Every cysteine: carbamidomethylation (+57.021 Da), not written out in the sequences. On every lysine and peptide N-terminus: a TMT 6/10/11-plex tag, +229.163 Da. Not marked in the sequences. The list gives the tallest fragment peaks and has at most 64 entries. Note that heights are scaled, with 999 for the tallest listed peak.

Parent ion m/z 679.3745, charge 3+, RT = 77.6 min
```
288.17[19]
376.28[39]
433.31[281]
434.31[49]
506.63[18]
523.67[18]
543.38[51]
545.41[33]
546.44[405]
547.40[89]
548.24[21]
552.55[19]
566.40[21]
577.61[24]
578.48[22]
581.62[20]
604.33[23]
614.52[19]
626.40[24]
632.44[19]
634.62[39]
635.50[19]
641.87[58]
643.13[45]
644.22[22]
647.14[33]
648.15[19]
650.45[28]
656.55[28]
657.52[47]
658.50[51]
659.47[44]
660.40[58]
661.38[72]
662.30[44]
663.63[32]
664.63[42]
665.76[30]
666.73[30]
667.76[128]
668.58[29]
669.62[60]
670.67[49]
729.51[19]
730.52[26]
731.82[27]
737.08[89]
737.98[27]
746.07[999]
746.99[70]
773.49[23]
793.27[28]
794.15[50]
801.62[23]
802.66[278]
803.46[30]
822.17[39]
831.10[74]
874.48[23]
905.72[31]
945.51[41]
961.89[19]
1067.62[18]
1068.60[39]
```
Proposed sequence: LN[Deamidated]SLSEATGCNILGK, probability 75%
Measured neutral mass: 2035.102 Da
Fragment ions:
- b12++, 746.07
- y3+, 546.44
- y2+, 433.31
- b13++, 802.66
- y3+ isotope, 547.40
- b12-H2O++, 737.08
- b4+, 658.50
- y2+ isotope, 434.31
- b7+, 945.51
- y1+, 376.28
- b3+, 545.41
- b6+, 874.48
- y5+, 773.49

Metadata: The sample was obtained from Synechococcus elongatus PCC 7942 = FACHB-805. Sample details: strain: PCC 7942; time: dawn; extract: insoluble pellet fraction. Proteolysis: trypsin. How were the spectra acquired? On Orbitrap Fusion Lumos, using CID. MS2 resolution: low (0.5 m/z tolerance).